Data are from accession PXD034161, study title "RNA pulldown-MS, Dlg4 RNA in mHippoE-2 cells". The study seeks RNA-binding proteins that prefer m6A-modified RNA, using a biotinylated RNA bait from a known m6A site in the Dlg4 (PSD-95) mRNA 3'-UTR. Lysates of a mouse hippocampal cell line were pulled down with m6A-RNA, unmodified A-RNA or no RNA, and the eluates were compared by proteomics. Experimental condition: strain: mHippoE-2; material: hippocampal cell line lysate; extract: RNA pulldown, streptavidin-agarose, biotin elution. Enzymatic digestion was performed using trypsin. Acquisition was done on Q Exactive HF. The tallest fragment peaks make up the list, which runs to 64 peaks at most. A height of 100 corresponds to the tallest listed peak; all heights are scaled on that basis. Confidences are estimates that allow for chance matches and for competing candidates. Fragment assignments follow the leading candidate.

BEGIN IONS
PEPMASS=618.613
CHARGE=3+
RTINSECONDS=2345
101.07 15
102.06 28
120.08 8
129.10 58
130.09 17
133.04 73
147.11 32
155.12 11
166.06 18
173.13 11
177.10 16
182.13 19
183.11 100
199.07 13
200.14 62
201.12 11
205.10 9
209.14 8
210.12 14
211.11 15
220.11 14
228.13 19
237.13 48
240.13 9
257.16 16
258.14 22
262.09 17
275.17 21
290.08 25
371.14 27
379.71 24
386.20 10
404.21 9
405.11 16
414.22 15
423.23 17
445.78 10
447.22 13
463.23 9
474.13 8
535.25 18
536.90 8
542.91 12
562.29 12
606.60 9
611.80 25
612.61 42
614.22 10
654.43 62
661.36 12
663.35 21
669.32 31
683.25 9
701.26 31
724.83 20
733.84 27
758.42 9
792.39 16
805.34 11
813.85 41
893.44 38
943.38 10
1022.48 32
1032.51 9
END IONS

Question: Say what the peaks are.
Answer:
147.11  y1
275.17  y2
404.21  y3
535.25  y4
663.35  y5
792.39  y6
893.44  y7
447.22  y7(2+)
1022.48  y8
611.80  y10(2+)
669.32  y11(2+)
733.84  y12(2+)
813.85  y13(2+)
542.91  y13(3+)
228.13  b2
129.10  y1-18
130.09  y1-17
257.16  y2-18
258.14  y2-17
386.20  y3-18
724.83  y12-18(2+)
805.34  y13-17(2+)
210.12  b2-18
211.11  b2-17
371.14  b3-17
614.22  b5-18
701.26  b6-18
943.38  b8-18
101.07  a1
200.14  a2
612.61  precursor-18(3+)
173.13  internal SL-28
183.11  internal SL-18
201.12  internal SL
262.09  internal C[Carbamidomethyl]E-28
290.08  internal C[Carbamidomethyl]E
405.11  internal C[Carbamidomethyl]ED
102.06  immonium E
133.04  immonium C(cam)

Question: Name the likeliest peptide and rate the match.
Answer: QVC[Carbamidomethyl]EDSLETEKMEQK
Est. probability: 0.99